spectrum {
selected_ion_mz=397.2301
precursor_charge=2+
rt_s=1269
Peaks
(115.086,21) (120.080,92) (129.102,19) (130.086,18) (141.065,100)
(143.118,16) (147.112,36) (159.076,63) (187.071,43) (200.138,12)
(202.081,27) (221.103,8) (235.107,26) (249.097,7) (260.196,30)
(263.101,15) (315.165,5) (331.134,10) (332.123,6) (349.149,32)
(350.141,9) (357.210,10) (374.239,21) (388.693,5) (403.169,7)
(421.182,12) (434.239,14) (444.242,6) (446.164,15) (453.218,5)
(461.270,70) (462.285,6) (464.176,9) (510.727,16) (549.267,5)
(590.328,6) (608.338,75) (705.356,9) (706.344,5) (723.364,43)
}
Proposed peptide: no reliable match

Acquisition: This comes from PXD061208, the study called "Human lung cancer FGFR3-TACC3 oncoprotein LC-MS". The material is from Homo sapiens. RIPA lysis, anti-FLAG M2 bead immunoprecipitation, FASP trypsin digestion; nanoLC (C18, 60 min gradient) on Orbitrap Exploris 480 with FAIMS (-40/-60 V), DDA HCD, label-free. Sample conditions: strain: A549; material: cell lysate immunoprecipitate; genotype: FGFR3 overexpression; extract: anti-FLAG immunoprecipitation. For digestion, trypsin was used. Data were collected with HCD fragmentation on Orbitrap Exploris 480.